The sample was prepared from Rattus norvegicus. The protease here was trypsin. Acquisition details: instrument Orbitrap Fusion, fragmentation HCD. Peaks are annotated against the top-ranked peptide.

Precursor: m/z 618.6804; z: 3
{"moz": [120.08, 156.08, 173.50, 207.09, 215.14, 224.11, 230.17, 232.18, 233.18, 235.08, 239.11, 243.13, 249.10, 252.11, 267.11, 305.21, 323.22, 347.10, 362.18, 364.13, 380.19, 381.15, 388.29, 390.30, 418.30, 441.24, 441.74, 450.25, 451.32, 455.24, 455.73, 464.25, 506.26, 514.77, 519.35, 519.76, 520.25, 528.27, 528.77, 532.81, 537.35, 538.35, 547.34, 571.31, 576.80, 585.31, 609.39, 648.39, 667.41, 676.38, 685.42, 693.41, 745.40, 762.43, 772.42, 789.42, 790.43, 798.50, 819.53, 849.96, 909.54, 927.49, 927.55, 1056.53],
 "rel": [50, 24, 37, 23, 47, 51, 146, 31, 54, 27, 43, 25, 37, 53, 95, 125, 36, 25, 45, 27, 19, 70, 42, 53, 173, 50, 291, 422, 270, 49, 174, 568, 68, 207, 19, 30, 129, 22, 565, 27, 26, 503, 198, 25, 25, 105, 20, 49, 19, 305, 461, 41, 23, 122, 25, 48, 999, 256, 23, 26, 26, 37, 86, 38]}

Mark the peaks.
y1 +K(tmtpro) = 451.32, y2 +S = 538.35, y3 +F = 685.42, y4 +L = 798.50, y5 +E = 927.55, y6++ +H = 532.81, b1 +(tmtpro)-L = 418.30, b2 +E = 547.34, b3 +E = 676.38, b4 +N = 790.43, b5 +H = 927.49, b5++ = 464.25, b6 +E = 1056.53, b6++ = 528.77, b7++ +L = 585.31, y3-H2O = 667.41, y5-H2O = 909.54, b4-H2O = 772.42, b5-H2O++ = 455.24, b5-NH3++ = 455.73, b6-H2O++ = 519.76, b6-NH3++ = 520.25, b7-NH3++ = 576.80, a1 = 390.30, a2 = 519.35, a3 = 648.39, a4 = 762.43, internal-EL-CO = 215.14, internal-NH-CO = 224.11, internal-HE-CO = 239.11, internal-EL = 243.13, internal-HE-H2O = 249.10, internal-NH = 252.11, internal-HE = 267.11, internal-HEL-H2O = 362.18, internal-HEL = 380.19, internal-ENH = 381.15, F immonium = 120.08, intact tag = 305.21

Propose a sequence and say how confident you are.
1. (tmtpro)-LEENHELFSK(tmtpro) [99%]

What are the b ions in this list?
b1, b2, b3, b4, b5, b6 and b7.

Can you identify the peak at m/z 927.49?
The ion b5 accounts for m/z 927.49: the first 5 residues (LEENH), charge 1+.